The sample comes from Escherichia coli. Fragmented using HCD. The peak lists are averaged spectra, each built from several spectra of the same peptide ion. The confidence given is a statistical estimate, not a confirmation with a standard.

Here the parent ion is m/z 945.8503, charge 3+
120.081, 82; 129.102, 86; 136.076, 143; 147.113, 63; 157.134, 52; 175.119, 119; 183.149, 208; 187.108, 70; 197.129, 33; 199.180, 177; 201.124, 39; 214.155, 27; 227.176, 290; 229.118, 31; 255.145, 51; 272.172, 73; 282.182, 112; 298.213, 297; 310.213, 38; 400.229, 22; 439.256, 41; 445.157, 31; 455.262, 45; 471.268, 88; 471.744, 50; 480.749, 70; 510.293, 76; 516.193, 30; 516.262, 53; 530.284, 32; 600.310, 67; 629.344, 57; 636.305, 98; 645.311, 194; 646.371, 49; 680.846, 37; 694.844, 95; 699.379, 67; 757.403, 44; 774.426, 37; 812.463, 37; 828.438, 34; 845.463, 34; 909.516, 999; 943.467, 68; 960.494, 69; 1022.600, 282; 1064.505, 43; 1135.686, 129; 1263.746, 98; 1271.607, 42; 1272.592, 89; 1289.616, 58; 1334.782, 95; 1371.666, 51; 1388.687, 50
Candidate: QPHVAIQADVDDVLAQLIPLVEAQPR
ID confidence: very strong, 99%
Modifications: none
Formula: C126H207N35O39
Calculated monoisotopic mass: 2834.5290 Da
Order taken from the database: Q1-I6
Peaks accounted for: {"175.119": "y1", "272.172": "y2", "400.229": "y3", "471.268": "y4", "600.310": "y5", "699.379": "y6", "812.463": "y7", "909.516": "y8", "455.262": "y8(2+)", "1022.600": "y9", "1135.686": "y10", "1263.746": "y11", "1334.782": "y12", "646.371": "b6", "774.426": "b7", "845.463": "b8", "960.494": "b9", "480.749": "b9(2+)", "530.284": "b10(2+)", "1289.616": "b12", "645.311": "b12(2+)", "1388.687": "b13", "694.844": "b13(2+)", "255.145": "y2-NH3", "516.262": "b5-NH3", "629.344": "b6-NH3", "757.403": "b7-NH3", "828.438": "b8-NH3", "943.467": "b9-NH3", "471.744": "b9-H2O(2+)", "1271.607": "b12-H2O", "1272.592": "b12-NH3", "636.305": "b12-H2O(2+)", "1371.666": "b13-NH3", "199.180": "internal-LI-CO", "201.124": "internal-VE-CO", "227.176": "internal-LI", "229.118": "internal-VE", "310.213": "internal-PLV", "439.256": "internal-PLVE", "445.157": "internal-DVDD", "510.293": "internal-PLVEA"}